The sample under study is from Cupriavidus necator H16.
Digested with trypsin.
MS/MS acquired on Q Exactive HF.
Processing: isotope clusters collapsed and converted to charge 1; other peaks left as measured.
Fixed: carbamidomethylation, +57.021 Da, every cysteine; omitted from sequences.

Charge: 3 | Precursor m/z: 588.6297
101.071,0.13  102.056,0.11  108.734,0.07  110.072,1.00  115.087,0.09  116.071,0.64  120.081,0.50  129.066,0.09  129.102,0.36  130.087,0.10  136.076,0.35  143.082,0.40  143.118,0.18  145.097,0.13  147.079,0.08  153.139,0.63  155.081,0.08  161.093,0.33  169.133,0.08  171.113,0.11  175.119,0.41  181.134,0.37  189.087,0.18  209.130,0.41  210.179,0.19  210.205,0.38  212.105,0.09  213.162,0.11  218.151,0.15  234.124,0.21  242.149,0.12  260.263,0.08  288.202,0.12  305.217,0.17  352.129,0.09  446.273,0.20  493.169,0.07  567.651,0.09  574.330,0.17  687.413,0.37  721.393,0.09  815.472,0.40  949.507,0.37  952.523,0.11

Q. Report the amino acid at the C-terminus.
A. Arginine, written R.

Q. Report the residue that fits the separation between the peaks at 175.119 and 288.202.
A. Observed 113.083, residue mass 113.084, matched to leucine or isoleucine (L/I).

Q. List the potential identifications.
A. STM[Oxidation]DFTLHQLQASLR - 99%

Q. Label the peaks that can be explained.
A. 175.119: y1 | 288.202: y2 | 446.273: y4 | 574.330: y5 | 687.413: y6 | 815.472: y7 | 952.523: y8 | 189.087: b2 | 161.093: a2 | 101.071: imm. Q | 110.072: imm. H | 120.081: imm. F